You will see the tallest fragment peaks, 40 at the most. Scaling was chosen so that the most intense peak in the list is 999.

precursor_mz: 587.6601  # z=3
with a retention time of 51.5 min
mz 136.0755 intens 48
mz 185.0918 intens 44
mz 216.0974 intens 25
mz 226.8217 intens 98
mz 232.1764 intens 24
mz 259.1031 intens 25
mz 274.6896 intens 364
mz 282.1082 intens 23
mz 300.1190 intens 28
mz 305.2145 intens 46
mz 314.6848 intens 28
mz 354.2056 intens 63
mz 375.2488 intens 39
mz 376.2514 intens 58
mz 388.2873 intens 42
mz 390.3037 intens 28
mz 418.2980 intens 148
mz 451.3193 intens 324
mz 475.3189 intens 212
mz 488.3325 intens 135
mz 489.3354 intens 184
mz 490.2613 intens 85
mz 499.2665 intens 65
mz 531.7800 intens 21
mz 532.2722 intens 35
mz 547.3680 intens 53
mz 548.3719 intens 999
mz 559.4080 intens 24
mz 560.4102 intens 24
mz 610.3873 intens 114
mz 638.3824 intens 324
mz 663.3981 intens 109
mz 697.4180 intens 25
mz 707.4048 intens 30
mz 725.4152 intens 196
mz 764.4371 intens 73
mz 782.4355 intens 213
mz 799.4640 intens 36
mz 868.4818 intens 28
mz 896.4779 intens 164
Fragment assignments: 451.3193 y1 +K[TMTpro], 548.3719 y2 +P, 274.6896 y2^2, 663.3981 y3 +D, 418.2980 b1 +[TMTpro]-L, 475.3189 b2 +G, 638.3824 b3 +Y, 725.4152 b4 +S, 782.4355 b5 +G, 896.4779 b6 +N, 707.4048 b4-H2O, 390.3037 a1, 610.3873 a3, 697.4180 a4, 868.4818 a6, 216.0974 int. NT, 259.1031 int. SGN, 136.0755 imm(Y), 305.2145 whole tag
Peptide: [TMTpro]-LGYSGNTTDPK[TMTpro]
Match confidence: 99%
Monoisotopic mass: 1759.9602 Da
Error: -1.0 ppm
Stretches of unproven order: none

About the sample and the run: Digestion protease: trypsin. Acquisition was done on Orbitrap Fusion Lumos.